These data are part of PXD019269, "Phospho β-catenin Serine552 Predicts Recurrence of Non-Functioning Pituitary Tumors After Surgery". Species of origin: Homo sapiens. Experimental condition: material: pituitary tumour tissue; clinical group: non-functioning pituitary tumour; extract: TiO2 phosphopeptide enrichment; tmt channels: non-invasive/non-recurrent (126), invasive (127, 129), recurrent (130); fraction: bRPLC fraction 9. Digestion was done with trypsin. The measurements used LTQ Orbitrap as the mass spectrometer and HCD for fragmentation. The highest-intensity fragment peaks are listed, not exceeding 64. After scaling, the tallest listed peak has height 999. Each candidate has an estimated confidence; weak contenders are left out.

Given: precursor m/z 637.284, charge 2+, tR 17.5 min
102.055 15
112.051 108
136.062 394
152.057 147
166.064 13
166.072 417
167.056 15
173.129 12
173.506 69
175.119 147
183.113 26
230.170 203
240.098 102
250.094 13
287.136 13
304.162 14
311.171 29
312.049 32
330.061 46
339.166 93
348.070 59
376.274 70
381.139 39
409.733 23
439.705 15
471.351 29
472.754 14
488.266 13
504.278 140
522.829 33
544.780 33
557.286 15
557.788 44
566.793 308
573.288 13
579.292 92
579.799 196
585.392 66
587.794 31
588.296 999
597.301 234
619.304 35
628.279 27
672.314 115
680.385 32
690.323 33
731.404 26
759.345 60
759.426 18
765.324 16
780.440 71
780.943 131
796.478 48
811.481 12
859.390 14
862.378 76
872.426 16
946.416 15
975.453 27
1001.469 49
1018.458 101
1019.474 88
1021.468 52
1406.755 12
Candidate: [TMT6plex]-SGNS[Phospho]DSIER (0.98)
Mods: a TMT 6/10/11-plex tag on the N-terminus and phosphorylation on S4; Chemical formula: C44[13C]4H82N14[15N]O23P; Monoisotopic mass: 1272.5550 Da; Intensity explained: 34%; Backbone bonds with an ion: 5 of 8; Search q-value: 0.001; Taxon: Homo sapiens; Residues whose order the peaks leave open: S1-N3, S6-I7
Fragment annotation:
ion	m/z
E immonium	102.06
y1	175.12
tag ion	230.17
y2-NH3	287.14
y2	304.16
b3	488.27
y4	504.28
b4-H3PO4	557.29
precursor-H3PO4++	588.30
y5	619.30
precursor-H2O++	628.28
b5-H3PO4	672.31
b6-H3PO4	759.35
y8-H3PO4	859.39
b7-H3PO4	872.43
b8-H3PO4	1001.47